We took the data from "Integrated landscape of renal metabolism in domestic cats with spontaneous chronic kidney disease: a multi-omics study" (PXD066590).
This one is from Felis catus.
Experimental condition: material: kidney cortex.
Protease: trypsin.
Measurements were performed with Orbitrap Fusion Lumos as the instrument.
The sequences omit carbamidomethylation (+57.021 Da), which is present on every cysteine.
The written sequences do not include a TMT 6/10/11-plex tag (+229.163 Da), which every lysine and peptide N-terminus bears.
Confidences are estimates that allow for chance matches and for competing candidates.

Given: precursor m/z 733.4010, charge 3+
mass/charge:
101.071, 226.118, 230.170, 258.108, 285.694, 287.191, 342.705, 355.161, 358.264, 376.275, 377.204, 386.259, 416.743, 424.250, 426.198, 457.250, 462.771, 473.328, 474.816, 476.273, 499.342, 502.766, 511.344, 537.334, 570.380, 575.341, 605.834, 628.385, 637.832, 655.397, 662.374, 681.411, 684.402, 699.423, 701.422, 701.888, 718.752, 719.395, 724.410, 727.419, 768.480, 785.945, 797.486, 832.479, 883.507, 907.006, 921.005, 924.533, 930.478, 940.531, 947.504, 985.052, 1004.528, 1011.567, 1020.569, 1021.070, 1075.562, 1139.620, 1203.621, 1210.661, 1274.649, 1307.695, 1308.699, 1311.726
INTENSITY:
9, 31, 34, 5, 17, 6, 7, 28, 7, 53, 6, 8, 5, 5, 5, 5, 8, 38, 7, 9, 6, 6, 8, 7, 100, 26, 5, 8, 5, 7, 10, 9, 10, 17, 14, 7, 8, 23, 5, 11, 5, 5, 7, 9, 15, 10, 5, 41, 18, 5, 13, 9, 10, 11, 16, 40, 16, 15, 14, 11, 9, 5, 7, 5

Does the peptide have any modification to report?
Yes: oxidation on M1.

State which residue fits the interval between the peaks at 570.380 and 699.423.
The gap comes to 129.043. The residue that fits is glutamate (E), residue mass 129.043.

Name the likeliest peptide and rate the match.
M(ox)VVSGLDGAQAPQEPPK, confident

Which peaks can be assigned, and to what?
101.071 -> immonium Q; 226.118 -> internal PQ; 230.170 -> whole tag; 258.108 -> internal QE; 285.694 -> y(3)++; 355.161 -> internal PQE; 358.264 -> y(1)-H2O; 376.275 -> y(1); 377.204 -> b(1); 426.198 -> internal APQE; 462.771 -> y(6)++; 473.328 -> y(2); 476.273 -> b(2); 511.344 -> b(3)-CH4SO; 570.380 -> y(3); 575.341 -> b(3); 655.397 -> b(5)-CH4SO; 662.374 -> b(4); 681.411 -> y(4)-H2O; 699.423 -> y(4); 719.395 -> b(5); 768.480 -> b(6)-CH4SO; 832.479 -> b(6); 883.507 -> b(7)-CH4SO; 924.533 -> y(6); 940.531 -> b(8)-CH4SO; 947.504 -> b(7); 1004.528 -> b(8); 1011.567 -> b(9)-CH4SO; 1075.562 -> b(9); 1139.620 -> b(10)-CH4SO; 1203.621 -> b(10); 1210.661 -> b(11)-CH4SO; 1274.649 -> b(11)

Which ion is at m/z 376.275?
m/z 376.275: y(1), the last residue (K), charge 1+.

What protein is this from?
Fatty acid synthase (FASN, A0ABI7YDG3), residues 1314 to 1330.

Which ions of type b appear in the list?
b1, b2, b3, b4, b5, b6, b7, b8, b9, b10 and b11.

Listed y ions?
y1, y2, y3, y4 and y6.